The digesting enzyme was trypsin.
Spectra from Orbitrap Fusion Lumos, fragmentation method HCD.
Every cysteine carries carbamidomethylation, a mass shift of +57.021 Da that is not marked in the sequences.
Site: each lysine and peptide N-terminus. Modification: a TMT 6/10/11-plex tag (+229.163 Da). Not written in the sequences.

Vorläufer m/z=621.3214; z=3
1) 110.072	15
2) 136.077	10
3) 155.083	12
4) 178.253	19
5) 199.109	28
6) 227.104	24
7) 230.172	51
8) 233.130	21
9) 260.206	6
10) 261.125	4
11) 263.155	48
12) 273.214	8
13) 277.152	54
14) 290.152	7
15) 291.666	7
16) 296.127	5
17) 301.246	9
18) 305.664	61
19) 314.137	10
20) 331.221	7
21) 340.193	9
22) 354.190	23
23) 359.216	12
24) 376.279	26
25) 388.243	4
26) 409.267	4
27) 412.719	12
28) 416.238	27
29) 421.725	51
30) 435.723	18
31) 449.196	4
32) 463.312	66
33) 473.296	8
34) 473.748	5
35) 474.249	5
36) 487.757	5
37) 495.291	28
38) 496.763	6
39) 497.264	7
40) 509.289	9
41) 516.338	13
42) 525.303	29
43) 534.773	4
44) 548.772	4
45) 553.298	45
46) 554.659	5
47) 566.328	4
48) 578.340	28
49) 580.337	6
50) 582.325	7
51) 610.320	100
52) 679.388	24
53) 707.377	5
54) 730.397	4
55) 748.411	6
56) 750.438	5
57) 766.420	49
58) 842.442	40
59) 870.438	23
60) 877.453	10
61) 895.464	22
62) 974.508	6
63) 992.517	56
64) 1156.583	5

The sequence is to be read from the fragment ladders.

Precursor record: m/z 621.3214 | charge 3+ | neutral mass 1860.942 Da.

Reading from the C-terminal end, the y series starts at water plus a proton (19.018):
y1 376.279: +357.261 = K(+229.16)
y2 463.312: +87.033 = S
y3 578.340: +115.028 = D
y4 679.388: +101.048 = T
y5 766.420: +87.032 = S
y6 895.464: +129.044 = E
y7 992.517: +97.053 = P
Step from the final y ion to the whole peptide (MH+): 869.43 = a gap, left open

We read the b series from the N-terminus, starting from a proton (1.007):
b1 359.216: +358.209 = E with the terminal +229.16
b2 416.238: +57.022 = G
b3 553.298: +137.060 = H
b4 610.320: +57.022 = G
b5 707.377: +97.057 = P
b6 870.438: +163.061 = Y

matched_peptide = EGHGPYPESTDSK; calculated_mass = 1860.926 Da.

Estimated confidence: confident
What each peak is: 110.072: imm. H, 136.077: imm. Y, 155.083: int. GP, 199.109: int. PE-CO, 227.104: int. PE, 230.172: cleaved tag, 233.130: int. PY-CO, 261.125: int. PY, 277.152: b3++, 296.127: int. PES-H2O, 305.664: b4++, 314.137: int. PES, 331.221: a1, 354.190: b5++, 359.216: b1, 376.279: y1, 388.243: a2, 416.238: b2, 435.723: b6++, 463.312: y2, 487.757: y7-H2O++, 496.763: y7++, 525.303: a3, 548.772: b8++, 553.298: b3, 578.340: y3, 582.325: a4, 610.320: b4, 679.388: y4, 707.377: b5, 748.411: y5-H2O, 766.420: y5, 842.442: a6, 870.438: b6, 877.453: y6-H2O, 895.464: y6, 974.508: y7-H2O, 992.517: y7